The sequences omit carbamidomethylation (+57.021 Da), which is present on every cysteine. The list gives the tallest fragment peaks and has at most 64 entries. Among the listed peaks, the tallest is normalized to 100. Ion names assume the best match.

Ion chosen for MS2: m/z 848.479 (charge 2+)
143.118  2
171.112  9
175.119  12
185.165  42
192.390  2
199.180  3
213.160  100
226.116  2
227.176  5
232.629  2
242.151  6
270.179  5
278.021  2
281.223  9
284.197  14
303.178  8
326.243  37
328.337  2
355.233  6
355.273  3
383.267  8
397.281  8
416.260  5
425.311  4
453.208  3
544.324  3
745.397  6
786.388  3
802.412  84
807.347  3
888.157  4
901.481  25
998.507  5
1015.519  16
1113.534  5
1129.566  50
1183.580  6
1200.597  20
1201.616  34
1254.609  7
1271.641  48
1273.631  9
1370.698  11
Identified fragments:
| m/z | ion |
|---|---|
| 143.12 | internal-VA-CO |
| 171.11 | internal-VA |
| 175.12 | y1 |
| 185.17 | a2 |
| 199.18 | internal-LI-CO |
| 213.16 | b2 |
| 227.18 | internal-LI |
| 242.15 | internal-QL |
| 284.20 | internal-IVA |
| 303.18 | y2 |
| 326.24 | b3 |
| 355.23 | internal-IVAA |
| 397.28 | internal-LIVA |
| 416.26 | y3 |
| 425.31 | b4 |
| 544.32 | y4 |
| 745.40 | y6 |
| 802.41 | y7 |
| 901.48 | y8 |
| 998.51 | y9-NH3 |
| 1015.52 | y9 |
| 1129.57 | y10 |
| 1183.58 | y11-NH3 |
| 1200.60 | y11 |
| 1254.61 | y12-NH3 |
| 1271.64 | y12 |
| 1370.70 | y13 |
Proposed sequence: VLIVAANNVGSNQLQR (confidence 0.99)
Modified residues: none
Calculated monoisotopic mass: 1694.9428 Da
Bonds covered: 13 of 15
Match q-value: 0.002
Source protein: Ribosomal protein L10, putative (ACA1_271380, L8GPQ3)
Neutral mass: 1694.943 Da
Residues the ladder does not order: V1-L2, S11-N12

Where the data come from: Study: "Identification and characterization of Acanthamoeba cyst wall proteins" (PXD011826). The material is from Acanthamoeba castellanii str. Neff. Proteins were digested with trypsin.